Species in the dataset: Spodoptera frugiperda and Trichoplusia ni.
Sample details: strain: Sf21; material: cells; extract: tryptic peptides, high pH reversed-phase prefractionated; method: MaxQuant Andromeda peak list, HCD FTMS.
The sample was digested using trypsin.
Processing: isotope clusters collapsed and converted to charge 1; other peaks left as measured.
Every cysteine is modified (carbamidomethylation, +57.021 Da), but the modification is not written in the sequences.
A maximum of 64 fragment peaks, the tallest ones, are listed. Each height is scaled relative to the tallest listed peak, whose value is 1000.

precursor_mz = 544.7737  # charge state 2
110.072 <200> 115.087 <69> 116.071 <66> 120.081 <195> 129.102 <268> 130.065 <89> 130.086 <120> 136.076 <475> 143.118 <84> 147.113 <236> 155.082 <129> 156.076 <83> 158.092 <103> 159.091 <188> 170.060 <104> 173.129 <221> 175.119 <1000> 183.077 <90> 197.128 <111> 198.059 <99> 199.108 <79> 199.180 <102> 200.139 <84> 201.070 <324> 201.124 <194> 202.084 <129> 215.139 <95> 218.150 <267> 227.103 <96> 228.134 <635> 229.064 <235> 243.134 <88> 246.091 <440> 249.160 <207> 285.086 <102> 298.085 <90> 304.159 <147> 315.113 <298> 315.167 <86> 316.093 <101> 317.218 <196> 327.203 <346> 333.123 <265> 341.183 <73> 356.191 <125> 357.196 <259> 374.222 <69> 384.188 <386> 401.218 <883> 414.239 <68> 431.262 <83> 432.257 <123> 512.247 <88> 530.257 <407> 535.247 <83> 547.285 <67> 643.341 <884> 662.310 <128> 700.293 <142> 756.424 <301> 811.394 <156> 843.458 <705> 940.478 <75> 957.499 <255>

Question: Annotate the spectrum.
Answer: 175.119 = y1 | 304.159 = y2 | 401.218 = y3 | 530.257 = y4 | 643.341 = y5 | 756.424 = y6 | 843.458 = y7 | 957.499 = y8 | 246.091 = b2 | 333.123 = b3 | 158.092 = y1-NH3 | 384.188 = y3-NH3 | 512.247 = y4-H2O | 940.478 = y8-NH3 | 229.064 = b2-NH3 | 315.113 = b3-H2O | 316.093 = b3-NH3 | 173.129 = internal-SL-CO | 199.108 = internal-EP-CO | 201.124 = internal-SL | 202.084 = internal-NS | 215.139 = internal-LE-CO | 227.103 = internal-EP | 243.134 = internal-LE | 315.167 = internal-NSL

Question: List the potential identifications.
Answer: MNSLLEPER (99%)